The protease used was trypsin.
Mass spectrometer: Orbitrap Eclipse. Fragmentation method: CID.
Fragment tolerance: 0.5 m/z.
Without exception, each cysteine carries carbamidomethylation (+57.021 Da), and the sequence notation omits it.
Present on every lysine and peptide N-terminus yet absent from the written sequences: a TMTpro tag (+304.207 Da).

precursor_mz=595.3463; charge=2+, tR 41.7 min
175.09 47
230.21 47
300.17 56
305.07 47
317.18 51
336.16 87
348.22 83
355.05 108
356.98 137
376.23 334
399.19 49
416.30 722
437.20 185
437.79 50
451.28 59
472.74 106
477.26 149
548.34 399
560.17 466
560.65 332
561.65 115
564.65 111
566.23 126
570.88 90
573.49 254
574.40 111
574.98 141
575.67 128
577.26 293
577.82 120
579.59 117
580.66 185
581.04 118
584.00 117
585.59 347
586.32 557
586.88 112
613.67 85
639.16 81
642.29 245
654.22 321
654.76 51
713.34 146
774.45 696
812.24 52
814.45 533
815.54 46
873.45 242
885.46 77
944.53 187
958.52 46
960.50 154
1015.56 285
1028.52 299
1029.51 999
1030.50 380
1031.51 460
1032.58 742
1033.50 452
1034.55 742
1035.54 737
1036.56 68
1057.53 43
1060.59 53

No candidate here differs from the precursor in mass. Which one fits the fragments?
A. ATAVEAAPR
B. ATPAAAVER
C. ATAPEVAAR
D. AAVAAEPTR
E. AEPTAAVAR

Option: C; peptide: ATAPEVAAR.

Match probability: 99%
Peaks accounted for: 175.09 is y1; 300.17 is y3-NH3; 317.18 is y3; 348.22 is a1; 376.23 is b1; 399.19 is y4-NH3; 416.30 is y4; 477.26 is b2; 548.34 is b3; 586.32 is parent-H2O 2+; 642.29 is y6; 713.34 is y7; 774.45 is b5; 814.45 is y8; 815.54 is y8 13C; 873.45 is b6; 944.53 is b7; 1015.56 is b8